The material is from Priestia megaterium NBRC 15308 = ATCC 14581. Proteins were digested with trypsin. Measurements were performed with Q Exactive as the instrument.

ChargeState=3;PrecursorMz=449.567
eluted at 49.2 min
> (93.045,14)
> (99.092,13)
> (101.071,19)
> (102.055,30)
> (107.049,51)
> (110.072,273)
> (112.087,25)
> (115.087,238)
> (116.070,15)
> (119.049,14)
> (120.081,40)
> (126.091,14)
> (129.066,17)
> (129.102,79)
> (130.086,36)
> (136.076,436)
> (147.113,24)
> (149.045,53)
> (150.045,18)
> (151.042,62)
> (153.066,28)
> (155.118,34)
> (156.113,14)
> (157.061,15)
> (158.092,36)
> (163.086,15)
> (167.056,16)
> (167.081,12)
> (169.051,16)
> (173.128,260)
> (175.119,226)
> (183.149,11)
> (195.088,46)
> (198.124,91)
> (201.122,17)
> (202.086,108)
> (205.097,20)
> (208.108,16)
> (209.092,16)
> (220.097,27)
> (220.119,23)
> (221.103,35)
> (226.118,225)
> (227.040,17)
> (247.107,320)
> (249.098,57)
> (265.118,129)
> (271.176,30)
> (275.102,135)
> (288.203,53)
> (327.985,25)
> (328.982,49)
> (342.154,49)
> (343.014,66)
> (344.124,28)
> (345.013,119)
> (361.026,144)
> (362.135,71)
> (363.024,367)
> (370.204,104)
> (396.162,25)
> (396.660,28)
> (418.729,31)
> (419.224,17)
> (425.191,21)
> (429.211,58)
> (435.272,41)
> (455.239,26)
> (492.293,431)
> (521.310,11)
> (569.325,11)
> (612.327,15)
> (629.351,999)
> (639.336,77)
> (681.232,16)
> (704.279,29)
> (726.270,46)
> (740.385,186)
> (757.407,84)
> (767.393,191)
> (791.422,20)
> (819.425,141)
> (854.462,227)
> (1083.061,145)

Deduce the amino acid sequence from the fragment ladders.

Given a precursor m/z of 449.567 and a charge of 3+, the neutral mass equals 1345.679 Da.

y ladder, starting at 19.018 for water plus a proton, read from the C-terminus:
y1 175.119: +156.101 = R
y2 288.203: +113.084 = L/I
y3 435.272: +147.069 = F
y4 492.293: +57.021 = G
y5 629.351: +137.058 = H
y6 757.407: +128.056 = Q
y7 854.462: +97.055 = P
Last y ion to MH+: 492.22 = an open gap

Combined: {492.22}PQHGFLR. These steps give only the mass of each gap. Read L as L or I.

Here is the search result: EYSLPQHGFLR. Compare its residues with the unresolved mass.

492.22 Da is EYSL, whose residues add up to 492.222.
Its calculated mass is 1345.678 Da, and the precursor gives 1345.679.

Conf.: very strong, 99%
Fragment assignments: 629.351 [y5] | 136.076 [imm Y] | 492.293 [y4] | 110.072 [imm H] | 173.128 [int. SL-CO] | 854.462 [y7] | 175.119 [y1] | 226.118 [int. PQ] | 740.385 [y6-NH3] | 275.102 [b2-H2O] | 265.118 [a2] | 198.124 [int. PQ-CO] | 757.407 [y6] | 362.135 [b3-H2O] | 288.203 [y2] | 342.154 [int. HGF] | 195.088 [int. HG] | 435.272 [y3] | 120.081 [imm F] | 158.092 [y1-NH3] | 271.176 [y2-NH3] | 102.055 [a1] | 455.239 [int. HGFL] | 112.087 [imm R-NH3] | 205.097 [int. GF] | 101.071 [imm Q] | 419.224 [y7-NH3(2+)] | 201.122 [int. SL] | 612.327 [y5-NH3]